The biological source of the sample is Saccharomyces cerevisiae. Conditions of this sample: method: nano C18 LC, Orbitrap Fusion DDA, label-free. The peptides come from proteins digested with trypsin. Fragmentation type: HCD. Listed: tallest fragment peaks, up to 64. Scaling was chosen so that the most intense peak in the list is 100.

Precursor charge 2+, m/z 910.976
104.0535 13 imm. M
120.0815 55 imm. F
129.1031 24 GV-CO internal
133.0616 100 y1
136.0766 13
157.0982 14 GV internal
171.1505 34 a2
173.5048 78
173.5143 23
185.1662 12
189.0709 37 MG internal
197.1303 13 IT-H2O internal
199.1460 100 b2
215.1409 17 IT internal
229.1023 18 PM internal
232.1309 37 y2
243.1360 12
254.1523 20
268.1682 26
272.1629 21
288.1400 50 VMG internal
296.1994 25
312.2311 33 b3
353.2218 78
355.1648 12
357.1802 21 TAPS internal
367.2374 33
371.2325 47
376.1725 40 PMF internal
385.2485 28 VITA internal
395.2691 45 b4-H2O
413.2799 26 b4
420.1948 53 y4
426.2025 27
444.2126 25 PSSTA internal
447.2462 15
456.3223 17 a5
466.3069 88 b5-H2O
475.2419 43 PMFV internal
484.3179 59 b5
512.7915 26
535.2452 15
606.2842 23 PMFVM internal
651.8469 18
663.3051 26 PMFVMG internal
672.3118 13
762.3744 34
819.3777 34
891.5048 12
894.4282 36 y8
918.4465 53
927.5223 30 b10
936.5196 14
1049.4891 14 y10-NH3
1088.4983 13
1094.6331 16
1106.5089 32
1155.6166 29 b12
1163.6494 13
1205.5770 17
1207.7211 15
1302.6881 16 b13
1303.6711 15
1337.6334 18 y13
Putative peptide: VVITAPSSTAPMFVMGVN, almost certain, 99%
Modified residues: none
Chemical formula: C81H133N19O24S2
Bonds covered: 10 of 17
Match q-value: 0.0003
Neutral mass: 1819.937 Da
Residues the ladder does not order: P6-A10, P11-M12, M15-G16